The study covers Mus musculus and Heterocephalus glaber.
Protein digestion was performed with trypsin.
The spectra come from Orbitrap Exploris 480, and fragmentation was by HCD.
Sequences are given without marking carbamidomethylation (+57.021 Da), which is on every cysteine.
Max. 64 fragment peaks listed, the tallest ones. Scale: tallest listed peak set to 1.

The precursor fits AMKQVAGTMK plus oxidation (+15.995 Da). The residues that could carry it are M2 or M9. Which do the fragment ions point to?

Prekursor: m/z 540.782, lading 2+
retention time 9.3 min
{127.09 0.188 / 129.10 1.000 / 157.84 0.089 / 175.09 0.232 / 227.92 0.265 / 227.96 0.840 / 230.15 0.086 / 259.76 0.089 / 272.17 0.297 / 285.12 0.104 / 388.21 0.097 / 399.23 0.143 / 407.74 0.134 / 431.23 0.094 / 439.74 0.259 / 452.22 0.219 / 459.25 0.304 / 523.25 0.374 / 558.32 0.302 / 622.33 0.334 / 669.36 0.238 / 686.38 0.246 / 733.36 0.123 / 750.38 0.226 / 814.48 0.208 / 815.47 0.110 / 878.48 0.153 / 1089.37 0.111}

AMKQVAGTM(ox)K, modified at M9. What is seen for y8^2+ at 439.74, y5 at 523.25 and y6 at 622.33 fits M9 and does not fit M2.

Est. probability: 99%
Peaks accounted for: 452.22 -> y4 | 523.25 -> y5 | 622.33 -> y6 | 750.38 -> y7 | 878.48 -> y8 | 439.74 -> y8^2+ | 129.10 -> y1-H2O | 230.15 -> y2-CH4SO | 686.38 -> y7-CH4SO | 733.36 -> y7-NH3 | 814.48 -> y8-CH4SO | 407.74 -> y8-CH4SO^2+ | 431.23 -> y8-NH3^2+ | 175.09 -> a2